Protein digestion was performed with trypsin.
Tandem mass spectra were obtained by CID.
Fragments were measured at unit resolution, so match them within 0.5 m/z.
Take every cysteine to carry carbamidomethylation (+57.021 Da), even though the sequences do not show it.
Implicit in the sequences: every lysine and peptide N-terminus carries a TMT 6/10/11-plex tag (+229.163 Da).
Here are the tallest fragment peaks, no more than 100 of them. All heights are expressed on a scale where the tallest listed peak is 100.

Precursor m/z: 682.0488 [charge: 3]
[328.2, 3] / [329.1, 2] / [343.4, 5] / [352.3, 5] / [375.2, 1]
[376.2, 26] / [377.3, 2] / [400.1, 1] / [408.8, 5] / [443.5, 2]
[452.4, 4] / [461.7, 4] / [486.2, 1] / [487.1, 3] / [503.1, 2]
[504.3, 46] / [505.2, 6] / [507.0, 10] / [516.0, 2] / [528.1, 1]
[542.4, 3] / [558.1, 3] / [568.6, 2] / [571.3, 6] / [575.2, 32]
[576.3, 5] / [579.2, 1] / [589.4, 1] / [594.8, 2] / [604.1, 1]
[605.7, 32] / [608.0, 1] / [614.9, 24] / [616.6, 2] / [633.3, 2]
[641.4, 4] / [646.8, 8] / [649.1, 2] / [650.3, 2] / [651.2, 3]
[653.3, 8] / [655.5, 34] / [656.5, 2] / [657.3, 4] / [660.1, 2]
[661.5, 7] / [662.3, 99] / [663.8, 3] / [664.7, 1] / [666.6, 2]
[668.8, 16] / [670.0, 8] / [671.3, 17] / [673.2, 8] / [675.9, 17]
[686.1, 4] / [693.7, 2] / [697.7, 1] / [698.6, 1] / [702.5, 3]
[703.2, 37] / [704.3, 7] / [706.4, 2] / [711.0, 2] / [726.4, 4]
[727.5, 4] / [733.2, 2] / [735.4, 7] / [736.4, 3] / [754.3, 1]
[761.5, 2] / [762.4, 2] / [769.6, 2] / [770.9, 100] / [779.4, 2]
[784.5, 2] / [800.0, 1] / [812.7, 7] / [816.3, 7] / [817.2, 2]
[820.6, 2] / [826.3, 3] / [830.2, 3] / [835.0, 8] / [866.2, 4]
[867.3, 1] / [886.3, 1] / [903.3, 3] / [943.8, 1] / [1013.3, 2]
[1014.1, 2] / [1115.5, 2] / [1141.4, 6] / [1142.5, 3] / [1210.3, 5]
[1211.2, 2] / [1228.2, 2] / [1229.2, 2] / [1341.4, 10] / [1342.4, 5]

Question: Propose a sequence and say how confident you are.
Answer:
  VLYTCFQSIQAQK (prob. 99%)

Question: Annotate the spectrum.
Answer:
  376.2 y1
  504.3 y2
  575.2 y3
  703.2 y4
  816.3 y5
  903.3 y6
  452.4 y6^2+
  706.4 b4
  866.2 b5
  1013.3 b6
  507.0 b6^2+
  1141.4 b7
  571.3 b7^2+
  614.9 b8^2+
  1341.4 b9
  671.3 b9^2+
  735.4 b10^2+
  770.9 b11^2+
  835.0 b12^2+
  487.1 y2-NH3
  605.7 b8-H2O^2+
  662.3 b9-H2O^2+
  675.9 p-H2O^3+
  377.3 y1 M+1
  505.2 y2 M+1
  576.3 y3 M+1
  704.3 y4 M+1
  817.2 y5 M+1
  867.3 b5 M+1
  1014.1 b6 M+1
  1142.5 b7 M+1
  1342.4 b9 M+1

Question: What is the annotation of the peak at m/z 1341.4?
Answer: m/z 1341.4 represents b9, namely the first 9 residues (VLYTCFQSI), charge 1+.